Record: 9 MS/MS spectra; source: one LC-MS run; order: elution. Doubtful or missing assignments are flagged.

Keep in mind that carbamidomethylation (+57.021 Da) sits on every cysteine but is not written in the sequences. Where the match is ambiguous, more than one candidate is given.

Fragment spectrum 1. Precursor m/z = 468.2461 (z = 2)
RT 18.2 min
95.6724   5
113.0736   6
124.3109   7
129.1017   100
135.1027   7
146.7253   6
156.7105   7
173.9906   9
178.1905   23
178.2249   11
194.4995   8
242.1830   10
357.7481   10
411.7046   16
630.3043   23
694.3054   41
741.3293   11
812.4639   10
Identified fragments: [(694.3054, "y6"), (242.1830, "b2")]
Best hit: KLTEAM(ox)NL - tentative, 60%

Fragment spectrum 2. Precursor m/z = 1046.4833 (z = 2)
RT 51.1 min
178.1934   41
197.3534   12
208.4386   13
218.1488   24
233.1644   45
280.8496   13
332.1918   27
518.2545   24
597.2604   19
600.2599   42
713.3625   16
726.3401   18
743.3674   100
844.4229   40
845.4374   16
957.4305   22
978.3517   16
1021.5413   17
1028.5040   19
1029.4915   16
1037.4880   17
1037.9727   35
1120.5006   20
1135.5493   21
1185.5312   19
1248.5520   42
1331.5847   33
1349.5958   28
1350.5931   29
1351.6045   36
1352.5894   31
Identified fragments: [(218.1488, "y2"), (332.1918, "y3"), (518.2545, "y5"), (743.3674, "y7"), (844.4229, "y8"), (1135.5493, "y10"), (1351.6045, "y12"), (957.4305, "b8"), (1120.5006, "b9"), (1248.5520, "b10"), (1349.5958, "b11"), (726.3401, "y7-NH3"), (1331.5847, "b11-H2O"), (233.1644, "a2"), (1037.4880, "parent-H2O(2+)"), (1037.9727, "parent-NH3(2+)"), (597.2604, "int(PQGENA)"), (1350.5931, "b11 13C")]
Best hit: FIIDDHTDYQTPQGENAK - fairly confident, 90%
Modified residues: none; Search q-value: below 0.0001

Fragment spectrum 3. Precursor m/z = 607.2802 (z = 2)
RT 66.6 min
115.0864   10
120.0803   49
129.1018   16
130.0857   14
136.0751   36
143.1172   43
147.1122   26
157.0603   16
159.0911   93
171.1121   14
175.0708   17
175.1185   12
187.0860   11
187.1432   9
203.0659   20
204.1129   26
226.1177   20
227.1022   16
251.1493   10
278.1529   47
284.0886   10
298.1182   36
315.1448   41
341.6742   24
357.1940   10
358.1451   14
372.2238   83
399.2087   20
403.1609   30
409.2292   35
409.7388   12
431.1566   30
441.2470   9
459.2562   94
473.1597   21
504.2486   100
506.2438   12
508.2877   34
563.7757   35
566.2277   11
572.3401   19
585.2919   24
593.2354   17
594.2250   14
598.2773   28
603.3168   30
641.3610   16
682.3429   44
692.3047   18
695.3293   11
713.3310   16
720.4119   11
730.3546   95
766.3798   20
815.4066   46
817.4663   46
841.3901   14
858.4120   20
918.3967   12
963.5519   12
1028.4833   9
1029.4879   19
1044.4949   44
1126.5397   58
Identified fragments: [(147.1122, "y1"), (278.1529, "y2"), (504.2486, "y4"), (603.3168, "y5"), (766.3798, "y6"), (1028.4833, "y8"), (129.1018, "y1-H2O"), (130.0857, "y1-NH3"), (284.0886, "b3-NH3"), (431.1566, "b4-NH3"), (593.2354, "b5-H2O"), (594.2250, "b5-NH3"), (692.3047, "b6-H2O"), (918.3967, "b8-H2O"), (598.2773, "parent-H2O(2+)"), (358.1451, "int(PEM)"), (120.0803, "imm. F"), (136.0751, "imm. Y")]
Best hit: QGDFYVPEMK - confident, 99%
Modified residues: none; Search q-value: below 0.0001

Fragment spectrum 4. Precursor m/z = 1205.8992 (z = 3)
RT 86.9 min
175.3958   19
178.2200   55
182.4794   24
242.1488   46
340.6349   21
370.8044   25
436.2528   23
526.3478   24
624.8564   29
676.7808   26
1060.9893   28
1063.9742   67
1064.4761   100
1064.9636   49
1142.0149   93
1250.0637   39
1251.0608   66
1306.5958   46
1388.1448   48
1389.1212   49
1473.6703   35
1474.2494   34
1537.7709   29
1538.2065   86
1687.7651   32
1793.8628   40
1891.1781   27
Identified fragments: [(1063.9742, "y17(2+)"), (1142.0149, "y19(2+)"), (1250.0637, "y21(2+)"), (1306.5958, "y22(2+)"), (1388.1448, "y23(2+)"), (1687.7651, "y29(2+)"), (242.1488, "b2"), (1064.4761, "y17(2+) 13C")]
Best hit: IQSNVEGLYLTDGVPFSCCNPHSPRPCLQNR - tentative, 60%

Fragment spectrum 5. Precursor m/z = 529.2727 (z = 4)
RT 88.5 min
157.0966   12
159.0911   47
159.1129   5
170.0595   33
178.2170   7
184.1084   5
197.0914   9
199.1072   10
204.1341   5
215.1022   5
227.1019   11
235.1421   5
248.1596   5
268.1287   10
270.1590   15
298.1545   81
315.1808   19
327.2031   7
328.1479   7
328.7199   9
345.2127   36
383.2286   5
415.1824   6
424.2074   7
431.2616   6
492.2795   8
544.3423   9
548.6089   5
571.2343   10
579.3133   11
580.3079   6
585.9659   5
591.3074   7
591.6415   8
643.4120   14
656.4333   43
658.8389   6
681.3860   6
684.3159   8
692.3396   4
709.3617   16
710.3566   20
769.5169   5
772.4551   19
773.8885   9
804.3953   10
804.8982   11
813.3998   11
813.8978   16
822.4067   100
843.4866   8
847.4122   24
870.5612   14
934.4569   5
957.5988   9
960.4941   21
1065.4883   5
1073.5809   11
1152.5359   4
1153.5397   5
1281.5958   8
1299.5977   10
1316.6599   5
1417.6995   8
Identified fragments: [(248.1596, "y2"), (345.2127, "y3"), (492.2795, "y4"), (579.3133, "y5"), (710.3566, "y6"), (847.4122, "y7"), (424.2074, "y7(2+)"), (960.4941, "y8"), (1073.5809, "y9"), (1316.6599, "y11"), (658.8389, "y11(2+)"), (1417.6995, "y12"), (709.3617, "y12(2+)"), (773.8885, "y13(2+)"), (822.4067, "y14(2+)"), (548.6089, "y14(3+)"), (591.3074, "y15(3+)"), (157.0966, "b2"), (327.2031, "y3-H2O"), (692.3396, "y6-H2O"), (813.3998, "y14-H2O(2+)"), (813.8978, "y14-NH3(2+)"), (315.1808, "a3"), (199.1072, "int(PT)"), (227.1019, "int(PE)"), (328.1479, "int(PET)"), (571.2343, "int(PETNE)"), (684.3159, "int(PETNEI)"), (159.0911, "imm. W"), (591.6415, "y15(3+) 13C")]
Best hit: GVWKPETNEILHMSFPTK - confident, 99%
Modified residues: none; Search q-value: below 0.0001

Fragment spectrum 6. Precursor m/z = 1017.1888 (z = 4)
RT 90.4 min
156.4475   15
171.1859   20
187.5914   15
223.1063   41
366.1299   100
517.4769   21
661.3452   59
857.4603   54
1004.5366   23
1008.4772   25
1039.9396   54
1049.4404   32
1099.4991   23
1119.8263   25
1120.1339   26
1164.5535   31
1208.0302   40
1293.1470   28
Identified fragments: [(661.3452, "y5"), (857.4603, "y7"), (1004.5366, "y8"), (1164.5535, "y9"), (1039.9396, "y17(2+)"), (366.1299, "b3"), (223.1063, "a2")]
Best hit: SYDVNIQTGSNACNQPTHPNGDCSHFCFPVPNFQR - tentative, 60%

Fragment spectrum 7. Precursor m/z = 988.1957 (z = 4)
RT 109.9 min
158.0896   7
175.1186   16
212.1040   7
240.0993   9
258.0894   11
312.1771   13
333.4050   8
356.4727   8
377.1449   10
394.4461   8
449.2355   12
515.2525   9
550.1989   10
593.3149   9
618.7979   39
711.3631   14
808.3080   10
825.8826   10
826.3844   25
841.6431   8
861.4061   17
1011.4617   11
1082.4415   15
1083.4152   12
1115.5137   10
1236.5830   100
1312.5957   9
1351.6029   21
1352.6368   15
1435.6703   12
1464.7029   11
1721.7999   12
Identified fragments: [(175.1186, "y1"), (312.1771, "y2"), (449.2355, "y3"), (711.3631, "y5"), (826.3844, "y6"), (1011.4617, "y8"), (1236.5830, "y10"), (618.7979, "y10(2+)"), (1351.6029, "y11"), (1464.7029, "y12"), (825.8826, "y14(2+)"), (861.4061, "y15(2+)"), (1082.4415, "b9"), (1721.7999, "b15"), (158.0896, "y1-NH3"), (258.0894, "b3-H2O"), (808.3080, "b7-H2O"), (377.1449, "int(DFN)")]
Best hit: GSMYMQQQQPLLSTQDFNMAADIDPQNADVYHHR - fairly confident, 90%
Modified residues: none; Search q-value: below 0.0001

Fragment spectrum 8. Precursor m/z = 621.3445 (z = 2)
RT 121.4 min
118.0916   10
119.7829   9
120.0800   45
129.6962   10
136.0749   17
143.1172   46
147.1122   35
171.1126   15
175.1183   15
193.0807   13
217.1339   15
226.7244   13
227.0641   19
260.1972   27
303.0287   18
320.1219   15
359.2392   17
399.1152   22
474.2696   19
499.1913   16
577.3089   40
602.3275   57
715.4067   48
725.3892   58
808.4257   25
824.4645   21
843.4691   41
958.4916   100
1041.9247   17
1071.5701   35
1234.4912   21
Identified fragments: [(175.1183, "y1"), (359.2392, "y3"), (474.2696, "y4"), (602.3275, "y5"), (715.4067, "y6"), (843.4691, "y7"), (958.4916, "y8"), (1071.5701, "y9"), (171.1126, "b2"), (143.1172, "a2")]
Best hit: GIIDQIQDALR - confident, 99%
Modified residues: none; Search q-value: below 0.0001

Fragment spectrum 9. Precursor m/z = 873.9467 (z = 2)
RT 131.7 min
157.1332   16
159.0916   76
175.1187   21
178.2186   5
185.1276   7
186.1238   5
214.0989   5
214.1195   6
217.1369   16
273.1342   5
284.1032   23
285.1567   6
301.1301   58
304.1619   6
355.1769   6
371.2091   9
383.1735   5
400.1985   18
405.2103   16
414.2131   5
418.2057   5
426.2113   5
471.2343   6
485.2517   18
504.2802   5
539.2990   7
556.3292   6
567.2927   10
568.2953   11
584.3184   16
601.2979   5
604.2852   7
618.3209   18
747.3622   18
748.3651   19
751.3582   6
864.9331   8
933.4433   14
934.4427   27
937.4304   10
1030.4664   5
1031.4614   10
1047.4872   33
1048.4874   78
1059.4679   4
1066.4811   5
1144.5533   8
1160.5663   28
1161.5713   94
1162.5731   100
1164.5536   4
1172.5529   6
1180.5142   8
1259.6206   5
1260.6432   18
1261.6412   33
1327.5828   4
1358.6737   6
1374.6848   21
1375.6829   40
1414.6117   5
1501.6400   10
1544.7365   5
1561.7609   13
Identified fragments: nothing assigned
Best hit: no confident match
Seems to contain ions of: AIWNVINWENVTER/2 at m/z 872.44, with y1 175.1187, b2 185.1276, y2 304.1619, b3 371.2091, y3 405.2103, b4 485.2517, y4 504.2802, b5 584.3184, y5 618.3209, y6 747.3622, y7 933.4433, y8 1047.4872, y9 1160.5663

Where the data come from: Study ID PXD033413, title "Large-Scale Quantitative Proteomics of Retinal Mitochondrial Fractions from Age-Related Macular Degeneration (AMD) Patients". Sample species: Homo sapiens. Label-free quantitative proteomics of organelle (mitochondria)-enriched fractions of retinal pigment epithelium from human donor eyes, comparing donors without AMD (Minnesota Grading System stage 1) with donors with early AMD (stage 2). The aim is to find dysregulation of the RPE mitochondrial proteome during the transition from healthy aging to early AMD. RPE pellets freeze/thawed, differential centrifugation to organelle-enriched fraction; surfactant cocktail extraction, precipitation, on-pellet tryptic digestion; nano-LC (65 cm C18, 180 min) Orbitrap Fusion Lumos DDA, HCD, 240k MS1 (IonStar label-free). Recorded for this sample: material: retinal pigment epithelium, organelle-enriched fraction; clinical group: early AMD (Minnesota Grading System stage 2). Digestion protease: trypsin. Instrument | Orbitrap Fusion Lumos.